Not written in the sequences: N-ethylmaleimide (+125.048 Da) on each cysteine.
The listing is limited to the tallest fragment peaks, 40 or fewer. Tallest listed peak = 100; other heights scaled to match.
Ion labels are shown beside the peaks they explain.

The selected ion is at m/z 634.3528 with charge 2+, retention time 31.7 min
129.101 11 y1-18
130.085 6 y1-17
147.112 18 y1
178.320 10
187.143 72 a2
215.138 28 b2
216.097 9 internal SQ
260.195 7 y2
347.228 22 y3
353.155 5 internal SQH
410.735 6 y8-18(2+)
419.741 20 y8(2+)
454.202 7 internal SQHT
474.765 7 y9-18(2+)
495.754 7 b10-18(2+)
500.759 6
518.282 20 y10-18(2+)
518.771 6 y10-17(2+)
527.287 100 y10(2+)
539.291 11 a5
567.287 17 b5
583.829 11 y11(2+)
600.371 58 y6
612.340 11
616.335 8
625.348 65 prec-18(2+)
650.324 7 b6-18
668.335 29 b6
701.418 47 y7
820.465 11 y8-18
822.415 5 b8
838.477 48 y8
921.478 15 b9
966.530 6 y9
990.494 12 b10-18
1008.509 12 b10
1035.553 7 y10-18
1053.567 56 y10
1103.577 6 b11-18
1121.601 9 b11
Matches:
#1 TISQHTPGVSLK (prob. 99%)
Modifications: none
Theoretical neutral mass: 1266.6932 Da
Mass error: -1.7 ppm
Share of listed intensity explained: 96%
Bonds covered: 10 of 11
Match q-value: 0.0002

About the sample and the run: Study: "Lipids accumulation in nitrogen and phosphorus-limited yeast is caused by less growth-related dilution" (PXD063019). The study's record names Yarrowia lipolytica and Rhodotorula toruloides. Sample conditions: strain: IFO0880; material: cells; method: label-free data-dependent acquisition, Orbitrap Fusion Lumos. Proteolysis was carried out with trypsin. Tandem mass spectra were obtained by HCD.